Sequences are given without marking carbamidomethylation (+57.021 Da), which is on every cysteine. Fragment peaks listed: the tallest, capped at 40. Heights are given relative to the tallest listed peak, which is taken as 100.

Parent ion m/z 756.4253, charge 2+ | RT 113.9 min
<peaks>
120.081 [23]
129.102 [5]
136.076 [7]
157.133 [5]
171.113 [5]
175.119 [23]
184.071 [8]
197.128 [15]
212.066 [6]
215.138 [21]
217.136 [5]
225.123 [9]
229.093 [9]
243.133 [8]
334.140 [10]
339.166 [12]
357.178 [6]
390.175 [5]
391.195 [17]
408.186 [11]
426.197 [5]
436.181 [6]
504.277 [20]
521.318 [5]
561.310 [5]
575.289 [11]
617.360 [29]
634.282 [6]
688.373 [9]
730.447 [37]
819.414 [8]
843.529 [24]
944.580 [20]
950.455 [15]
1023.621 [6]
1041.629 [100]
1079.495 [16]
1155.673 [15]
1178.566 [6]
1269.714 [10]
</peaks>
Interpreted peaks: 175.119 [y1], 391.195 [y3], 504.277 [y4], 617.360 [y5], 730.447 [y6], 843.529 [y7], 944.580 [y8], 1041.629 [y9], 521.318 [y9(2+)], 1155.673 [y10], 1269.714 [y11], 243.133 [b2], 357.178 [b3], 1023.621 [y9-H2O], 225.123 [b2-H2O], 339.166 [b3-H2O], 215.138 [a2], 229.093 [internal NN]
Top candidate: ELNNPTLLLLTDR
Reliability: 99%
Runners-up: none in contention
Molecular formula: C66H114N18O22 | Calculated mass: 1510.8355 Da | Share of listed intensity explained: 66% | Bond coverage: 10 of 12 | Species: Helicobacter cinaedi | Observed mass: 1510.836 Da
Probable second peptide in the scan: DAFVEMMLSQNAR/2 at m/z 756.35, with 334.140 [b3], 575.289 [y5], 688.373 [y6], 819.414 [y7], 950.455 [y8], 1079.495 [y9], 1178.566 [y10]

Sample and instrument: The sample derives from Helicobacter cinaedi CCUG 18818 = ATCC BAA-847. Recorded for this sample: strain: ATCC BAA-847. Protein cleavage by trypsin. Instrument = Q Exactive HF.